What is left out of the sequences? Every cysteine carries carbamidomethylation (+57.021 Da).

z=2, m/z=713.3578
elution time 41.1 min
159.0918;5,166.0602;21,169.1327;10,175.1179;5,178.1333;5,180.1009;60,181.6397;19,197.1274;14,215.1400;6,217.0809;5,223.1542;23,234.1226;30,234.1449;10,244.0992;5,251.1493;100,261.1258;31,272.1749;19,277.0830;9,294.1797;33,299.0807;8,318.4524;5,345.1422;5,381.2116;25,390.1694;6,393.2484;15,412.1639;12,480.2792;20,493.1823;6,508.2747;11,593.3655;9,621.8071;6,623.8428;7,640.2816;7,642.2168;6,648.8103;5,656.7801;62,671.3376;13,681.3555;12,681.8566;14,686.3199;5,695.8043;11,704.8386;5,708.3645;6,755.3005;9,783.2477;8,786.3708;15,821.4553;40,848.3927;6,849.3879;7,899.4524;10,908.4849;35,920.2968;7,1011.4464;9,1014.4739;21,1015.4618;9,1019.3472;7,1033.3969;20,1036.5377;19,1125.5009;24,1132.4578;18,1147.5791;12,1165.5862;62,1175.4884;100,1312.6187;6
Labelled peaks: y2 (234.14), y3 (381.21), y4 (480.28), y5 (593.37), y7 (821.46), y8 (908.48), y9 (1036.54), y10 (1165.59), y11 (1312.62), b2 (261.13), b3 (390.17), y10-H2O (1147.58), b2-CH4SO (197.13), precursor-CH4SO++ (681.36), precursor-NH3++ (704.84), precursor-CH4SO++ iso1 (681.86)
Putative IDs:
1) IM[+15.9949]EQSPMIVFSK (prob. 99%)
Formula: C63H104N14O19S2 | Calculated monoisotopic mass: 1424.7044 Da | Precursor error: -2.3 ppm | Matched intensity: 28% | Backbone bonds with an ion: 9 of 11 | From protein: Monothiol glutaredoxin-7 (GRX7, P38068) | Location: 94-105 | Protein's organism: Saccharomyces cerevisiae | Measured neutral mass: 1424.701 Da | Order not shown by the fragments: P6-M7, S11-K12

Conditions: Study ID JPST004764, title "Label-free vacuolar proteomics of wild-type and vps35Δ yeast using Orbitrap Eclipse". Species: Saccharomyces cerevisiae. Vacuole isolation from stationary-phase cells; digestion with the Preomics iST kit; label-free DDA on an Orbitrap Eclipse with FAIMS (-45/-65 V); Proteome Discoverer search against UniProt yeast, 1% FDR. Experimental condition: strain: BY4741; material: isolated vacuoles; genotype: vps35 deletion; time: stationary phase. Proteolytic enzyme: trypsin. Acquisition: HCD on Orbitrap Eclipse.